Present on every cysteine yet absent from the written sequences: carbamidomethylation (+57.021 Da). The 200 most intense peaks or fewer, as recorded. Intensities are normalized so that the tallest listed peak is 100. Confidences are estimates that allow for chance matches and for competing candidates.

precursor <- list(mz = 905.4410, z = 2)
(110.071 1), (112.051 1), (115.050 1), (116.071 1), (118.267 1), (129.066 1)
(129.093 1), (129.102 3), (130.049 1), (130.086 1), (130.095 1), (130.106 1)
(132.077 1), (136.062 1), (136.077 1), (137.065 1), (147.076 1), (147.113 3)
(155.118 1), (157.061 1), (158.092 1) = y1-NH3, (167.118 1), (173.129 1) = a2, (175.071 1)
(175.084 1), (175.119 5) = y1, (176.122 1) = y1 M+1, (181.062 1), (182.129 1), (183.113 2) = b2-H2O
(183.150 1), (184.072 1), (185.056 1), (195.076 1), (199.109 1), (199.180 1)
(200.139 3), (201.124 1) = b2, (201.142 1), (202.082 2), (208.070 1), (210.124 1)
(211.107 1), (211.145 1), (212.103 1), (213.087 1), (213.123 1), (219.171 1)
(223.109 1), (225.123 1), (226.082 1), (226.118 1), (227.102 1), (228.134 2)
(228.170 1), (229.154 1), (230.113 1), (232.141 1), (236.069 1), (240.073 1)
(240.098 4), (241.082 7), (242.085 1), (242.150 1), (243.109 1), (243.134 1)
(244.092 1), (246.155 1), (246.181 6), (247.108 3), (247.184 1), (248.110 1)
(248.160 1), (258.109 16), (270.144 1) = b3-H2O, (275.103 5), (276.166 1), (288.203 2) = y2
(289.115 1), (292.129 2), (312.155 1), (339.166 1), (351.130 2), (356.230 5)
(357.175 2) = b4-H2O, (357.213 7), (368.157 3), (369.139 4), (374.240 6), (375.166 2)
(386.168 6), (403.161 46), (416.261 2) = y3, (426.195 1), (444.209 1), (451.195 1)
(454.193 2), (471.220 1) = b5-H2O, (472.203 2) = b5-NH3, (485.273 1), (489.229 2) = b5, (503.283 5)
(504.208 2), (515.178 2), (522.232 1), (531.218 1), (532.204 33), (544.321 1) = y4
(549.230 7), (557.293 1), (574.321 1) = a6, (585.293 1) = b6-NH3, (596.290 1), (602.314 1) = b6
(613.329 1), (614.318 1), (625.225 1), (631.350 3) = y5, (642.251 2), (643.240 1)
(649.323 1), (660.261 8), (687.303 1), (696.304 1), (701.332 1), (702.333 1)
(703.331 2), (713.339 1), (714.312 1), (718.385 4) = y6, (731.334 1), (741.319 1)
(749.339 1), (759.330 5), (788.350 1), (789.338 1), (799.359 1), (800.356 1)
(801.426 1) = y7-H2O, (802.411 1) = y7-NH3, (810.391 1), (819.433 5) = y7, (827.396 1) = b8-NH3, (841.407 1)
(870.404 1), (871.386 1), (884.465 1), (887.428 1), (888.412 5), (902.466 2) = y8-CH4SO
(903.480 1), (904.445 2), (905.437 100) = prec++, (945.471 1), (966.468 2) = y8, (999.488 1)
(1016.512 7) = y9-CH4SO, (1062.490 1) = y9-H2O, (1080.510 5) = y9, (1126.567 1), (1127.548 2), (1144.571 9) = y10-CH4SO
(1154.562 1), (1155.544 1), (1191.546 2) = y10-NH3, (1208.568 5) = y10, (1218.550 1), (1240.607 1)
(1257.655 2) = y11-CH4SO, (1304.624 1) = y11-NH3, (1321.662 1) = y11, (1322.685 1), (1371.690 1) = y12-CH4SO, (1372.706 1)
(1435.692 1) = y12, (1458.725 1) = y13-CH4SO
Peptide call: LSSSNIQNM[Oxidation]TSSQQIR
Confidence: 0.99
Backbone bonds with an ion: 13 of 15
Taxon: Spodoptera frugiperda

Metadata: Species in the dataset: Spodoptera frugiperda and Trichoplusia ni. Protein cleavage by trypsin. Processing: isotope clusters collapsed and converted to charge 1; other peaks left as measured.